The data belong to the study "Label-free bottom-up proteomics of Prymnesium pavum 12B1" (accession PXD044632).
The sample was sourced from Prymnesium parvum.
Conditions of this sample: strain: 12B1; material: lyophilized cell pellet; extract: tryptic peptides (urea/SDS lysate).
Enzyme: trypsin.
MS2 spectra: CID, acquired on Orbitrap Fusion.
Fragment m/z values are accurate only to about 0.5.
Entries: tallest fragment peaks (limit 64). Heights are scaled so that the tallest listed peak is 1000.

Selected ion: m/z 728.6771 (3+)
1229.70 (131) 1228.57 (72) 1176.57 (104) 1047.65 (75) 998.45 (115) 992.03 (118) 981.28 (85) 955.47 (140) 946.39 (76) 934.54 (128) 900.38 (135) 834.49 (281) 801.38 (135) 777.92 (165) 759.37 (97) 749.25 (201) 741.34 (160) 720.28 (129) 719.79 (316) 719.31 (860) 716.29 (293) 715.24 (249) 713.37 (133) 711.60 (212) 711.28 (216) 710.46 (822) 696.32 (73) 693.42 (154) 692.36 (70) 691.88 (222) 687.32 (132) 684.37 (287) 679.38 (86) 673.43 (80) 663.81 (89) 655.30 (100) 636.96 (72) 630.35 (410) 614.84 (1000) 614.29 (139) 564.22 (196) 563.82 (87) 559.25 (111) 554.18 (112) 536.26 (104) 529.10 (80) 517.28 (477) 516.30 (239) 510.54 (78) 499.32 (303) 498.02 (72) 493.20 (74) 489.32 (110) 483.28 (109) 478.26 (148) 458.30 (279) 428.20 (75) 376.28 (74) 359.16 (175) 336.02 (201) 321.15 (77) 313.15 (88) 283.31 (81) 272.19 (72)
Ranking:
  NSDSLAVDPSKDPVEPGEAEK	strong
Modifications: none; Chemical formula: C91H146N24O38; Monoisotopic mass: 2183.0230 Da; Order taken from the database: N1-S2, S4-L5, A6-V7, P9-D12, P16-K21
Fragment matches:
* 517.28 = b5
* 630.35 = y6
* 499.32 = b5-18
* 834.49 = y16^2+
* 458.30 = y4-18
* 516.30 = y5-17
* 691.88 = y13^2+
* 749.25 = y14^2+
* 777.92 = b15^2+
* 741.34 = y7-18
* 478.26 = y9^2+
* 955.47 = y9
* 713.37 = b14^2+
* 687.32 = b7
* 1229.70 = b12
* 934.54 = y18^2+
* 992.03 = y19^2+
* 759.37 = y7
* 663.81 = b13^2+
* 376.28 = a4